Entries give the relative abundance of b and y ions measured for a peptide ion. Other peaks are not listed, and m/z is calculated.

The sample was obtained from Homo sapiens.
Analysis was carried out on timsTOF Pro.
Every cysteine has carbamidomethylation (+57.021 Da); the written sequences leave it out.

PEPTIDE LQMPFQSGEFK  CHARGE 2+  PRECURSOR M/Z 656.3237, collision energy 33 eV
1) 242.150 0.672 [b2]
2) 294.181 0.463 [y2]
3) 373.190 0.761 [b3]
4) 470.243 1.000 [b4]
5) 480.245 0.276 [y4]
6) 567.277 0.343 [y5]
7) 695.336 0.149 [y6]
8) 842.404 0.194 [y7]
9) 939.457 0.545 [y8]
10) 1070.498 0.410 [y9]
11) 1165.535 0.299 [b10]

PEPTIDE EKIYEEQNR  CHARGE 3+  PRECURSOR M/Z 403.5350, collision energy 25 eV
1) 289.162 0.806 [y2]
2) 371.229 1.000 [b3]
3) 417.220 0.659 [y3]
4) 460.722 0.612 [b7^2+]
5) 534.292 0.542 [b4]
6) 540.278 0.194 [y8^2+]
7) 546.263 0.488 [y4]
8) 675.306 0.450 [y5]
9) 792.377 0.527 [b6]
10) 838.369 0.512 [y6]
11) 951.453 0.706 [y7]

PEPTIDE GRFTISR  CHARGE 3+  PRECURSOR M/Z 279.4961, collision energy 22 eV
1) 214.130 0.274 [b2]
2) 262.151 0.567 [y2]
3) 361.198 0.415 [b3]
4) 375.235 1.000 [y3]
5) 390.230 0.253 [y6^2+]
6) 462.246 0.184 [b4]
7) 476.283 0.238 [y4]

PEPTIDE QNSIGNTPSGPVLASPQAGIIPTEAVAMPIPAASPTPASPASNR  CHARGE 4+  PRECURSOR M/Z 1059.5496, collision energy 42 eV
1) 376.194 0.277 [y3]
2) 400.206 0.393 [y8^2+]
3) 443.225 0.301 [b4]
4) 499.257 0.625 [y10^2+]
5) 500.246 0.642 [b5]
6) 542.773 0.405 [y11^2+]
7) 544.284 0.659 [y5]
8) 578.291 0.457 [y12^2+]
9) 614.289 0.410 [b6]
10) 631.316 0.173 [y6]
11) 662.336 1.000 [y14^2+]
12) 702.353 0.555 [y7]
13) 715.337 0.578 [b7]
14) 767.405 0.468 [y16^2+]
15) 799.406 0.364 [y8]
16) 832.925 0.711 [y17^2+]
17) 899.422 0.173 [b9]
18) 956.443 0.324 [b10]
19) 997.506 0.393 [y10]
20) 1084.538 0.260 [y11]
21) 1117.068 0.555 [y23^2+]
22) 1152.564 0.341 [b12]
23) 1155.575 0.572 [y12]
24) 1173.610 0.416 [y24^2+]
25) 1265.648 0.272 [b13]
26) 1294.181 0.145 [y27^2+]
27) 1323.665 0.416 [y14]
28) 1336.686 0.439 [b14]
29) 1423.718 0.127 [b15]
30) 1436.749 0.064 [y15]
31) 1533.802 0.277 [y16]

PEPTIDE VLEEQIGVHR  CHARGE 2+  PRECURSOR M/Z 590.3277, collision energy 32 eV
1) 468.268 0.773 [y4]
2) 581.352 1.000 [y5]
3) 709.410 0.693 [y6]
4) 712.388 0.557 [b6]
5) 838.453 0.489 [y7]
6) 967.496 0.739 [y8]

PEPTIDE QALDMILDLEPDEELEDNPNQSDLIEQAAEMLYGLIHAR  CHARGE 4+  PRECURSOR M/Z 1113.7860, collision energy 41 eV
1) 246.156 1.000 [y2]
2) 313.187 0.693 [b3]
3) 428.214 0.677 [b4]
4) 559.254 0.750 [b5]
5) 666.405 0.814 [y6]
6) 736.888 0.653 [y13^2+]
7) 785.423 0.411 [b7]
8) 801.409 0.532 [y14^2+]
9) 829.468 0.476 [y7]
10) 1142.576 0.460 [b10]

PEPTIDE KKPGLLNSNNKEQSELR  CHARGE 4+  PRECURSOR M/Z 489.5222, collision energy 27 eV
1) 288.203 0.547 [y2]
2) 445.241 1.000 [y7^2+]
3) 504.278 0.313 [y4]
4) 524.355 0.473 [b5]
5) 559.283 0.753 [y9^2+]
6) 602.799 0.693 [y10^2+]
7) 632.336 0.440 [y5]
8) 637.440 0.467 [b6]
9) 659.821 0.940 [y11^2+]
10) 761.379 0.573 [y6]
11) 772.905 0.620 [y13^2+]
12) 801.416 0.920 [y14^2+]
13) 889.474 0.687 [y7]
14) 1003.517 0.333 [y8]

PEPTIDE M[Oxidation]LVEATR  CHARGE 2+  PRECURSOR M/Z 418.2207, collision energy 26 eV
1) 261.127 0.347 [b2]
2) 347.204 0.260 [y3]
3) 360.195 0.405 [b3]
4) 476.246 1.000 [y4]
5) 575.315 0.931 [y5]
6) 688.399 0.480 [y6]